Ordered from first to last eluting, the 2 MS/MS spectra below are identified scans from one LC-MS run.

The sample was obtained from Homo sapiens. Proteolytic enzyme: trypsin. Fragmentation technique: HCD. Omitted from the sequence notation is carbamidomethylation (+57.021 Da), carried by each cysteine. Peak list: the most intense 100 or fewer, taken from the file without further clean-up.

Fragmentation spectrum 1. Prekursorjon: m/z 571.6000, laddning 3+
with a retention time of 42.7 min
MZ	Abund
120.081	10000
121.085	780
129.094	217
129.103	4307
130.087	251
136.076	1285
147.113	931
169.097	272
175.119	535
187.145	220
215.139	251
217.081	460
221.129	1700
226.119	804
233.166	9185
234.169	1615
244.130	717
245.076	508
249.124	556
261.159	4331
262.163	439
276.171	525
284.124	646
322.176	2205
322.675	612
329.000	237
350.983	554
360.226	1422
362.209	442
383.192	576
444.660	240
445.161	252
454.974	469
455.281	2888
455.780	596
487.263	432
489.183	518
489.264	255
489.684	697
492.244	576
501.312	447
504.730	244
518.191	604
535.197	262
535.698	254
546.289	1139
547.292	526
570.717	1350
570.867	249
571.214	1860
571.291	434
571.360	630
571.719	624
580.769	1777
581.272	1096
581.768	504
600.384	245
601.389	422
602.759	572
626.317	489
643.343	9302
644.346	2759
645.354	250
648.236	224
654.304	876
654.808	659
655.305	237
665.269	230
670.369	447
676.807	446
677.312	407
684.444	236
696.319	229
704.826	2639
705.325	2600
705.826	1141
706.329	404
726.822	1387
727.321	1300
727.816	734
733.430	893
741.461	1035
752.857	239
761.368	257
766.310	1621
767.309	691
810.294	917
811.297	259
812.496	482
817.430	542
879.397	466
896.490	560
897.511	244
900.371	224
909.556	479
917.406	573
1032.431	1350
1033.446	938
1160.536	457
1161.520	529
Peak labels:
147.113,y1
261.159,y2
360.226,y3
489.264,y4
546.289,y5
643.343,y6
322.176,y6^2+
1161.520,y10
726.822,b12^2+
129.103,y1-18
130.087,y1-17
244.130,y2-17
626.317,y6-17
696.319,y12-18^2+
752.857,y13-18^2+
276.171,a2
284.124,PGE internal
362.209,LTF internal
383.192,PGEV internal
492.244,TFKD internal
120.081,imm. F
121.085,imm. F isotope
262.163,y2 isotope
322.675,y6^2+ isotope
547.292,y5 isotope
644.346,y6 isotope
645.354,y6 2nd isotope
727.321,b12^2+ isotope
727.816,b12^2+ 2nd isotope
Putative peptide: (carb)-FLTFKDCDPGEVNK, probability 0.90
PTMs: carbamylation on the N-terminus; Intensity explained: 45%; Organism: Homo sapiens

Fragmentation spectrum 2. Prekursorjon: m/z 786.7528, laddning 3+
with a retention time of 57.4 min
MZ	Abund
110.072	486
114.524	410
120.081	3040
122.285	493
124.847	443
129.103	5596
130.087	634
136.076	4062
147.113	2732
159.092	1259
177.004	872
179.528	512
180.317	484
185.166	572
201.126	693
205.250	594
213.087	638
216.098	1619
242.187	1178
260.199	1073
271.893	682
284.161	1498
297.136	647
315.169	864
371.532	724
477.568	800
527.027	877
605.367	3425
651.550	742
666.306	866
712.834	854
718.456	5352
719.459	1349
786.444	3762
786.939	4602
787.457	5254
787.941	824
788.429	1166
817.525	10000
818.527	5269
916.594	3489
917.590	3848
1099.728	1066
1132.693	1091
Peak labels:
147.113,y1
260.199,y2
605.367,y5
718.456,y6
817.525,y7
916.594,y8
242.187,b2
129.103,y1-18
130.087,y1-17
712.834,b11-18^2+
216.098,SQ internal
315.169,SQV internal
136.076,imm. Y
159.092,imm. W
719.459,y6 isotope
818.527,y7 isotope
917.590,y8 isotope
Putative peptide: IKYDWYQTESQVVITLMIK, probability 0.90
PTMs: none; Intensity explained: 61%; Organism: Homo sapiens